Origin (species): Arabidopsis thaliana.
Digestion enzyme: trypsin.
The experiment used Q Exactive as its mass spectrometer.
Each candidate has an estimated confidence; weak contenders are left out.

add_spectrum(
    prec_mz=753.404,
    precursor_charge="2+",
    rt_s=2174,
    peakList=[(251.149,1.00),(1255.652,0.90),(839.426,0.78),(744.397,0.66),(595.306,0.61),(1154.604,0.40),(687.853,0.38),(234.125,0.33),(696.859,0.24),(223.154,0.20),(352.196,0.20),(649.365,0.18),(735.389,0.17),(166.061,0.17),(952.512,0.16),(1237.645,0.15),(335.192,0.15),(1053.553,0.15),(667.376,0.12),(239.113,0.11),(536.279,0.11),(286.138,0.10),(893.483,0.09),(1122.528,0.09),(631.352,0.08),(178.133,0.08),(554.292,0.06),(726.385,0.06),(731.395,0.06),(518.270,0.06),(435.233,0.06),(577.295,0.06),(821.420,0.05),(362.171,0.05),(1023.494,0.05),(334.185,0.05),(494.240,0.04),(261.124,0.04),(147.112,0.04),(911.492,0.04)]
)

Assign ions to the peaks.
ion	m/z
y1 +K	147.112
y3 +TS	335.192
y5 +PY	595.306
y7 +PF	839.426
y8 +L	952.512
y9 +T	1053.553
y10 +T	1154.604
y11 +T	1255.652
y12++ +H	696.859
b2 +LH	251.149
b3 +T	352.196
b5 +TT	554.292
b6 +L	667.376
b8 +PF	911.492
y5-H2O	577.295
y7-H2O	821.420
y11-H2O	1237.645
y12-H2O++	687.853
b3-H2O	334.185
b4-H2O	435.233
b5-H2O	536.279
b6-H2O	649.365
b8-H2O	893.483
a2	223.154
precursor-H2O++	744.397
HT internal	239.113
PY internal	261.124
PYT internal	362.171

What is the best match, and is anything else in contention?
LHTTTLPFPYTSK - confident

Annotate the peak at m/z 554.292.
The peak at m/z 554.292 comes from b5, that is, the first 5 residues (LHTTT), charge 1+.

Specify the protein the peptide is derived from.
Poly [ADP-ribose] polymerase (AT9943_LOCUS14638, A0A7G2EWU6), residues 1440 to 1452; it is shared, with other genes numbering 6.

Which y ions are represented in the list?
y1, y3, y5, y7, y8, y9, y10, y11 and y12.